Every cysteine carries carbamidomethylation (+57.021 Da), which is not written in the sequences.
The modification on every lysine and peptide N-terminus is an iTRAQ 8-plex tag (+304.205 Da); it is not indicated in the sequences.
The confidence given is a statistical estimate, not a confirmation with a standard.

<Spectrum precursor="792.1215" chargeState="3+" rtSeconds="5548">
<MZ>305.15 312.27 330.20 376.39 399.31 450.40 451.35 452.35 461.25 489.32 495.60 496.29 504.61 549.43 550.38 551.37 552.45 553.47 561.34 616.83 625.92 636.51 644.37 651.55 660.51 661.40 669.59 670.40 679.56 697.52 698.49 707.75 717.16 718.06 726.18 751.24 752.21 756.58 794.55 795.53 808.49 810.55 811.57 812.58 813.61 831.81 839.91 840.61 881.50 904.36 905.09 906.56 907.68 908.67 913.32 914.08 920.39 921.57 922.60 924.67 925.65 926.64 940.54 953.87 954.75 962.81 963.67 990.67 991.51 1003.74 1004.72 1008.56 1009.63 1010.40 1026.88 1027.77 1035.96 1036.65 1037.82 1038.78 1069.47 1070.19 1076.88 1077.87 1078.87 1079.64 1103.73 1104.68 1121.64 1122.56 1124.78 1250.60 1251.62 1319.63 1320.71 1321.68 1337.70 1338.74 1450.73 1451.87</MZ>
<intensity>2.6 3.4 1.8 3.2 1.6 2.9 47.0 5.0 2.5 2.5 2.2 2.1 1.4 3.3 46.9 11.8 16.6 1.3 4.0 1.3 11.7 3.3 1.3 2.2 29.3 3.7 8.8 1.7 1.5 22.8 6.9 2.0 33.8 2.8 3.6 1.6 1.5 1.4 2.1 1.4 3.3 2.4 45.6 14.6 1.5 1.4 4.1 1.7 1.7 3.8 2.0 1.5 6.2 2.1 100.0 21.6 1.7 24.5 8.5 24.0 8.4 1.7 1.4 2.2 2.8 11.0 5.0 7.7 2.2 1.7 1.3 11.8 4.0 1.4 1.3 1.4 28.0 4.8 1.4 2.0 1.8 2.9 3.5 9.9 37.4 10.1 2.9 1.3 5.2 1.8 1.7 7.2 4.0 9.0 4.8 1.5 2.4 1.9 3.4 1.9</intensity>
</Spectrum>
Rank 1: ALM(+15.99)DGLSLESLLNFVK - very high, 99%
Molecular formula: C93[13C]14H180N24[15N]2O31S
Calculated monoisotopic mass: 2373.3439 Da
Precursor error: -0.5 ppm
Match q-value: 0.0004
Protein: Nardilysin (Nrdc, P47245)
Annotated peaks:
m/z 913.32: b(14)^2+
m/z 451.35: y(1)
m/z 550.38: y(2)
m/z 811.57: y(4)
m/z 717.16: b(11)-H2O^2+
m/z 660.51: b(10)-H2O^2+
m/z 921.57: b(6)
m/z 924.67: y(5)
m/z 697.52: y(3)
m/z 552.45: b(8)-H2O^2+
m/z 1008.56: b(7)
m/z 551.37: y(2) iso1
m/z 625.92: b(9)^2+
m/z 962.81: b(15)^2+
m/z 669.59: b(10)^2+
m/z 922.60: b(6) iso1
m/z 925.65: y(5) iso1
m/z 990.67: b(7)-H2O
m/z 1250.60: b(9)
m/z 698.49: y(3) iso1
m/z 907.68: y(5)-NH3
m/z 1121.64: b(8)
m/z 452.35: y(1) iso1
m/z 561.34: b(8)^2+
m/z 1251.62: b(9) iso1
m/z 1009.63: b(7) iso1
m/z 726.18: b(11)^2+
m/z 1450.73: b(11)
m/z 636.51: b(3)
m/z 808.49: b(5)
m/z 376.39: b(1)
m/z 1103.73: b(8)-H2O
m/z 489.32: b(2)
m/z 1337.70: b(10)
m/z 991.51: b(7)-H2O iso1
m/z 908.67: y(5)-NH3 iso1
m/z 794.55: y(4)-NH3
m/z 1451.87: b(11) iso1
m/z 1338.74: b(10) iso1
m/z 1122.56: b(8) iso1
m/z 795.53: y(4)-NH3 iso1
m/z 1104.68: b(8)-H2O iso1

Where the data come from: Source organism: Rattus rattus. Recorded for this sample: material: INS-1E insulinoma cells; strain: INS-1E. enzyme=trypsin. How were the spectra acquired? On LTQ Orbitrap Velos, using CID. The fragment scans are low resolution (about ±0.5 m/z).